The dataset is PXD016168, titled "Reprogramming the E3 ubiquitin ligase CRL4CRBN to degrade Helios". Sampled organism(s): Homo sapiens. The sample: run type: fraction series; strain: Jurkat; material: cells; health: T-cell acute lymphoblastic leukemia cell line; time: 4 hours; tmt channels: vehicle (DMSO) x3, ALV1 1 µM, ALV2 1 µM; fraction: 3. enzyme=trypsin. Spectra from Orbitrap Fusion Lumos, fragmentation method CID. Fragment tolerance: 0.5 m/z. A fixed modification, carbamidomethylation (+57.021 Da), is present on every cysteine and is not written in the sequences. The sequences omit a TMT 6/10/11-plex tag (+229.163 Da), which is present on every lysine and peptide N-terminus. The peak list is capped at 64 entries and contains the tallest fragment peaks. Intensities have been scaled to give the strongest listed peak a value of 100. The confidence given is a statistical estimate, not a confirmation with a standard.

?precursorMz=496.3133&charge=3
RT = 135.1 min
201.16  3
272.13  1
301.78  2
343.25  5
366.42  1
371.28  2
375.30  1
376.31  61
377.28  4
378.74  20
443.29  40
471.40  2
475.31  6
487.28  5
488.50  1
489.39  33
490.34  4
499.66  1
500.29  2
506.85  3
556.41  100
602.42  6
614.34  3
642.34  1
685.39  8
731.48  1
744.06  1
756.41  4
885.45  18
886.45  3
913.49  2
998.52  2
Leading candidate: NLIDAEIIK
Certainty: very strong, 99%
PTMs: only the fixed ones | Monoisotopic mass: 1485.9172 Da | Precursor mass error: +0.6 ppm | Share of listed intensity explained: 91% | Cleavages seen: 5 of 8 | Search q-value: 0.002 | Protein match: Kinetochore-associated protein 1 (KNTC1, P50748) | Location: 246-254 | Neutral mass: 1485.918 Da | Stretches of unproven order: N1-D4
Annotation: 301.78 y3++ | 343.25 b4++ | 376.31 y1 | 377.28 y1 iso1 | 378.74 b5++ | 443.29 b6++ | 471.40 y2-H2O | 489.39 y2 | 490.34 y2 iso1 | 506.85 y7-H2O++ | 556.41 b8++ | 602.42 y3 | 685.39 b4 | 731.48 y4 | 756.41 b5 | 885.45 b6 | 886.45 b6 iso1 | 998.52 b7